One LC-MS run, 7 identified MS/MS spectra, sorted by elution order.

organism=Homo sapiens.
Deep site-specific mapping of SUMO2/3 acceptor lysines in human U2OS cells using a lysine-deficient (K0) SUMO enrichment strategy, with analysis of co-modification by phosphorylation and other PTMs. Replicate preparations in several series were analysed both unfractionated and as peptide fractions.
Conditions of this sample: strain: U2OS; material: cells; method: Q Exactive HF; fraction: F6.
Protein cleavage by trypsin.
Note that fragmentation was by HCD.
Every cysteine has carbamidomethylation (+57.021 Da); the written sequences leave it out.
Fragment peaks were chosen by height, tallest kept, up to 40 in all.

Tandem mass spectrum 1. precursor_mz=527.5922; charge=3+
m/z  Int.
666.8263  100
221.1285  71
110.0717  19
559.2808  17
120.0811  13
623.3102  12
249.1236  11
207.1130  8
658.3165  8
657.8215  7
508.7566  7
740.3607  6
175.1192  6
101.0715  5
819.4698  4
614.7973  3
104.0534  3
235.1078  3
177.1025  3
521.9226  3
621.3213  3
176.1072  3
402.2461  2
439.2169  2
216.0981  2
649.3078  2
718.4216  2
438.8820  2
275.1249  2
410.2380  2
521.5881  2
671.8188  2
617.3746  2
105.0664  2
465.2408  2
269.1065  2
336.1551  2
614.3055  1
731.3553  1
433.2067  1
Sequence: TFSQTSSLTCHRR - confident, 99%
Interpreted peaks:
* 101.0715 = Imm-Q
* 110.0717 = Imm-H
* 120.0811 = Imm-F
* 175.1192 = y1
* 207.1130 = int FS-28
* 216.0981 = int SQ
* 221.1285 = a2
* 235.1078 = int FS
* 249.1236 = b2
* 336.1551 = b3
* 465.2408 = y7(2+)
* 508.7566 = y8(2+)
* 521.5881 = parent-18(3+)
* 521.9226 = parent-18(3+) iso1
* 559.2808 = y9(2+)
* 614.3055 = y10-18(2+)
* 614.7973 = y10-17(2+)
* 623.3102 = y10(2+)
* 657.8215 = y11-18(2+)
* 658.3165 = y11-17(2+)
* 666.8263 = y11(2+)
* 731.3553 = y12-18(2+)
* 740.3607 = y12(2+)

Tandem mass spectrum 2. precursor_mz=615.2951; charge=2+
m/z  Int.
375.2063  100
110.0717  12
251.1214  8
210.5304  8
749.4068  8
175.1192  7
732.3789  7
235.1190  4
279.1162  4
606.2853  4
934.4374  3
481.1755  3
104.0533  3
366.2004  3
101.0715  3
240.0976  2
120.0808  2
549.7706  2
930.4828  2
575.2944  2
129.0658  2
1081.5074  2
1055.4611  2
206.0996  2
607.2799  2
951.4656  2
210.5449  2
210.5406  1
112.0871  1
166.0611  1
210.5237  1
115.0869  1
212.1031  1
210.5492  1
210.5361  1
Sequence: MFSDPSSFRR - probable, 90%
Interpreted peaks:
* 104.0533 = Imm-M
* 112.0871 = Imm-R-17
* 120.0808 = Imm-F
* 175.1192 = y1
* 251.1214 = a2
* 279.1162 = b2
* 366.2004 = y6-18(2+)
* 375.2063 = y6(2+)
* 481.1755 = b4
* 549.7706 = y9(2+)
* 575.2944 = int PSSFR
* 606.2853 = parent-18(2+)
* 732.3789 = y6-17
* 749.4068 = y6
* 934.4374 = y8-17
* 951.4656 = y8
* 1055.4611 = b9
* 1081.5074 = y9-17

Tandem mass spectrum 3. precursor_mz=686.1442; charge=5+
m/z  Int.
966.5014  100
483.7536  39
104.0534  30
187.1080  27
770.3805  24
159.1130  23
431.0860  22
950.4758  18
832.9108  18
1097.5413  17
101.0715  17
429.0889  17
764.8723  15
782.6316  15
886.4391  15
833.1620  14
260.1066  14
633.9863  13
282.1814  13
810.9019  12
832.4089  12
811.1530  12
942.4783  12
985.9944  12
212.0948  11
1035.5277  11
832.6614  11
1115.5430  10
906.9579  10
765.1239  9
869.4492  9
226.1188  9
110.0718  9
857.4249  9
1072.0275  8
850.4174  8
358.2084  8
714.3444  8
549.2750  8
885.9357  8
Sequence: VSLASPNRGPPGTHGTNQQVAMQMPVSTSHPNK at M+1 - probable, 90%
Interpreted peaks:
* 101.0715 = Imm-Q
* 104.0534 = Imm-M
* 110.0718 = Imm-H
* 159.1130 = a2
* 187.1080 = b2
* 260.1066 = int MQ
* 282.1814 = b3-18
* 358.2084 = y3
* 483.7536 = y9(2+)
* 549.2750 = y10(2+)
* 633.9863 = b19(3+)
* 714.3444 = y13(2+)
* 770.3805 = y7
* 869.4492 = y8
* 886.4391 = b18(2+)
* 950.4758 = b19(2+)
* 966.5014 = y9
* 1035.5277 = b21(2+)
* 1097.5413 = y10

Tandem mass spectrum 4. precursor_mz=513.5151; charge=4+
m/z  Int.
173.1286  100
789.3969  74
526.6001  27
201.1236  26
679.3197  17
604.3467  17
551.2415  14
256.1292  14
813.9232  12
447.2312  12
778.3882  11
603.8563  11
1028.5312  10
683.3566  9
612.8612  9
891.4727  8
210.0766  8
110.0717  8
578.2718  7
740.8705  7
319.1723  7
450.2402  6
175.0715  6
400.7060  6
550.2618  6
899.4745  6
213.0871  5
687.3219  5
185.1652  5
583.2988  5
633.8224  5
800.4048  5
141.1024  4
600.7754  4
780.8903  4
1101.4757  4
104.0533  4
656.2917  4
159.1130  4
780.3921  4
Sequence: SLSSVPDVTHHLVTMQSGR - confident, 99%
Interpreted peaks:
* 104.0533 = Imm-M
* 110.0717 = Imm-H
* 173.1286 = a2
* 175.0715 = int SS
* 201.1236 = b2
* 213.0871 = int PD
* 319.1723 = y3
* 447.2312 = y4
* 526.6001 = y14(3+)
* 550.2618 = int PDVTH
* 578.2718 = y5
* 583.2988 = y10(2+)
* 633.8224 = y11(2+)
* 679.3197 = y6
* 683.3566 = y12(2+)
* 687.3219 = int PDVTHH
* 740.8705 = y13(2+)
* 778.3882 = y7
* 780.3921 = y14-18(2+)
* 780.8903 = y14-17(2+)
* 789.3969 = y14(2+)
* 891.4727 = y8
* 1028.5312 = y9

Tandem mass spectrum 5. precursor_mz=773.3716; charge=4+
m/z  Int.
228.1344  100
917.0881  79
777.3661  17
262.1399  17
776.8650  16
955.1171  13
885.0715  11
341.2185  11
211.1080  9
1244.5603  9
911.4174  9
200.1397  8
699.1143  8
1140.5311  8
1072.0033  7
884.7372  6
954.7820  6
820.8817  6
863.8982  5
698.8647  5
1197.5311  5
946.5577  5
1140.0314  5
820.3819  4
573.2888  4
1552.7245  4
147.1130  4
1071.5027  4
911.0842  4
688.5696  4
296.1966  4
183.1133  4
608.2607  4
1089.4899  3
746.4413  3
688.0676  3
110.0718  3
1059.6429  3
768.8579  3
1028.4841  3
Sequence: INIPGNMAHSSQLSSPGFCNTFRPVDDK at M+1 - probable, 85% or something else - unlikely, 15%
Interpreted peaks:
* 110.0718 = Imm-H
* 147.1130 = y1
* 200.1397 = a2
* 211.1080 = b2-17
* 228.1344 = b2
* 262.1399 = y2
* 341.2185 = b3
* 573.2888 = y5
* 608.2607 = int PGNMAH
* 688.0676 = y25(4+)
* 768.8579 = parent-17(4+)
* 776.8650 = y13(2+)
* 777.3661 = y13(2+) iso1
* 820.3819 = y14(2+)
* 820.8817 = y14(2+) iso1
* 863.8982 = y15(2+)
* 884.7372 = y24(3+)
* 885.0715 = y24(3+) iso1
* 917.0881 = y25(3+)
* 954.7820 = y26(3+)
* 955.1171 = y26(3+) iso1
* 1071.5027 = y19(2+)
* 1072.0033 = y19(2+) iso1
* 1140.0314 = y20(2+)
* 1140.5311 = y20(2+) iso1
* 1552.7245 = y13

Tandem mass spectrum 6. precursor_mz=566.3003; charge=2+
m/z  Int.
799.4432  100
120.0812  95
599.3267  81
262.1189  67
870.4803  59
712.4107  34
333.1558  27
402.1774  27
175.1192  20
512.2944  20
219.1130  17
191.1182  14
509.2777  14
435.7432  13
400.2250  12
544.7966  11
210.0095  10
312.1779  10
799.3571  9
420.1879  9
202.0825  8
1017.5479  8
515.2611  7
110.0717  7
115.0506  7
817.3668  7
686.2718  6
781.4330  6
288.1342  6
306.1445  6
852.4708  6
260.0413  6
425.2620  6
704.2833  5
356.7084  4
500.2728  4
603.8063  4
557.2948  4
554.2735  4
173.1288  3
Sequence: (carb)-AFASLSSLHR - confident, 99%
Interpreted peaks:
* 110.0717 = Imm-H
* 115.0506 = b1
* 120.0812 = Imm-F
* 175.1192 = y1
* 191.1182 = int FA-28
* 219.1130 = int FA
* 262.1189 = b2
* 288.1342 = int FAS-18
* 306.1445 = int FAS
* 312.1779 = y2
* 333.1558 = b3
* 356.7084 = y6(2+)
* 400.2250 = y7(2+)
* 402.1774 = b4-18
* 420.1879 = b4
* 425.2620 = y3
* 435.7432 = y8(2+)
* 500.2728 = y9-18(2+)
* 509.2777 = y9(2+)
* 512.2944 = y4
* 515.2611 = b5-18
* 557.2948 = parent-18(2+)
* 599.3267 = y5
* 712.4107 = y6
* 781.4330 = y7-18
* 799.4432 = y7
* 852.4708 = y8-18
* 870.4803 = y8
* 1017.5479 = y9

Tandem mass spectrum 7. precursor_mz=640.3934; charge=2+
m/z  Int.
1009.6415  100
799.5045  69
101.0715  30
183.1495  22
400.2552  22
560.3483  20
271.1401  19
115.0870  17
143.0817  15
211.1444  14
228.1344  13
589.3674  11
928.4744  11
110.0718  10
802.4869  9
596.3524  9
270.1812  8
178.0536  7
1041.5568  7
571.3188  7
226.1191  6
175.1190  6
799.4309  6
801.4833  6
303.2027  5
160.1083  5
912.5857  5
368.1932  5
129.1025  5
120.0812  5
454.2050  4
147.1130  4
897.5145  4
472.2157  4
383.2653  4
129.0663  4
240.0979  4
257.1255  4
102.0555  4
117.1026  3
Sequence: (carb)-VQPLPISTIIR - confident, 99%
Interpreted peaks:
* 101.0715 = Imm-Q
* 115.0870 = a1
* 143.0817 = b1
* 175.1190 = y1
* 183.1495 = int PL-28
* 211.1444 = int PL
* 226.1191 = int QP
* 271.1401 = b2
* 368.1932 = b3
* 400.2552 = y7(2+)
* 560.3483 = y10-18(2+)
* 589.3674 = y5
* 799.5045 = y7
* 912.5857 = y8
* 1009.6415 = y9